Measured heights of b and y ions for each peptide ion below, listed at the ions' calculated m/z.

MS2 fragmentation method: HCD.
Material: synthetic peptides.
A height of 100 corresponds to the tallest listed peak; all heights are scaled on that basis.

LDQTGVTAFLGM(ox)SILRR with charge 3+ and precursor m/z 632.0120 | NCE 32
175.119[7](y1)  229.118[21](b2)  357.177[10](b3)  424.742[2](y7^2)  458.225[5](b4)
481.284[4](y8^2)  554.818[11](y9^2)  590.337[17](y10^2)  640.861[59](y11^2)  690.395[18](y12^2)
718.906[100](y13^2)  769.430[96](y14^2)  833.459[53](y15^2)  848.477[1](y7)  890.972[60](y16^2)

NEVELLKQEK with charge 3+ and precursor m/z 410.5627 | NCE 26
147.113[8](y1)  244.093[8](b2)  266.658[10](y4^2)  276.155[3](y2)  323.200[26](y5^2)
343.161[1](b3)  379.742[33](y6^2)  404.214[12](y3)  444.263[100](y7^2)  493.798[81](y8^2)
532.309[17](y4)  558.319[15](y9^2)  645.393[15](y5)  758.477[12](y6)  887.520[6](y7)

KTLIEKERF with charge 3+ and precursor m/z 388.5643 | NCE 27
166.086[3](y1)  230.150[1](b2)  290.166[8](y4^2)  322.187[6](y2)  343.234[6](b3)
354.687[4](y5^2)  411.229[22](y6^2)  451.230[36](y3)  456.318[6](b4)  467.771[24](y7^2)
518.295[100](y8^2)  579.325[35](y4)  585.361[2](b5)  708.367[40](y5)  821.452[30](y6)

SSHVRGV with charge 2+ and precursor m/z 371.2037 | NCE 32
118.086[2](y1)  175.071[8](b2)  175.108[2](y2)  284.172[100](y5^2)  312.130[8](b3)
312.664[4](b6^2)  327.688[34](y6^2)  331.209[27](y3)  411.199[1](b4)  430.277[85](y4)
567.336[46](y5)  654.368[7](y6)

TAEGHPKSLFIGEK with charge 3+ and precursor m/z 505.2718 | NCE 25
147.113[2](y1)  173.092[21](b2)  302.135[1](b3)  333.177[3](y3)  446.261[2](y4)
496.215[2](b5)  509.800[9](y9^2)  578.330[4](y10^2)  593.329[3](y5)  606.840[18](y11^2)
671.362[100](y12^2)  706.880[42](y13^2)  793.445[4](y7)  1018.593[8](y9)

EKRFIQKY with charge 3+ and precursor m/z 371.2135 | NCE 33
182.081[100](y1)  310.176[43](y2)  337.703[6](b5^2)  414.246[18](b3)  427.748[7](y6^2)
438.235[12](y3)  465.780[44](b7^2)  491.795[6](y7^2)  561.314[13](b4)  674.398[32](b5)
802.457[22](b6)  854.488[3](y6)

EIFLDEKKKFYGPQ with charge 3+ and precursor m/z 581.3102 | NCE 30
147.076[35](y1)  243.134[8](b2)  244.129[21](y2)  301.151[10](y3)  464.214[2](y4)
498.287[6](y8^2)  562.809[8](y9^2)  620.322[32](y10^2)  676.864[43](y11^2)  749.901[3](b12^2)
750.398[100](y12^2)  798.427[5](b13^2)  806.940[4](y13^2)  867.472[5](y7)  1239.637[3](y10)

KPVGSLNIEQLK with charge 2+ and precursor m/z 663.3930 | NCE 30
147.113[30](y1)  226.155[27](b2)  260.197[27](y2)  325.223[22](b3)  348.706[2](b7^2)
382.245[6](b4)  388.255[15](y3)  469.277[6](b5)  469.769[9](b9^2)  517.298[14](y4)
533.798[10](b10^2)  582.361[5](b6)  590.340[6](b11^2)  599.346[100](y11^2)  630.382[8](y5)
696.404[11](b7)  744.425[15](y6)  809.488[13](b8)  857.509[11](y7)  938.531[29](b9)
944.541[13](y8)  1001.563[84](y9)  1066.589[32](b10)  1100.631[56](y10)  1179.673[24](b11)
1197.684[82](y11)

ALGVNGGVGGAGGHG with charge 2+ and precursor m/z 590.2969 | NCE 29
185.128[36](b2)  213.098[8](y2)  242.150[63](b3)  327.141[10](y4)  341.218[16](b4)
420.191[8](y11^2)  455.200[11](y6)  455.261[5](b5)  498.236[6](y13^2)  512.221[75](y7)
554.778[9](y14^2)  611.290[12](y8)  668.311[23](y9)  725.333[59](y10)  839.375[100](y11)
938.444[10](y12)  995.465[35](y13)

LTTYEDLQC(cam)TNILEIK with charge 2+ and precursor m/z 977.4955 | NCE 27
147.113[31](y1)  260.197[51](y2)  389.239[38](y3)  502.324[65](y4)  615.408[11](y5)
723.320[27](b6)  729.451[26](y6)  830.498[29](y7)  964.462[11](b8)  990.529[93](y8)
1118.587[100](y9)  1346.698[83](y11)  1452.667[26](b12)  1475.741[76](y12)  1638.804[11](y13)
1739.852[12](y14)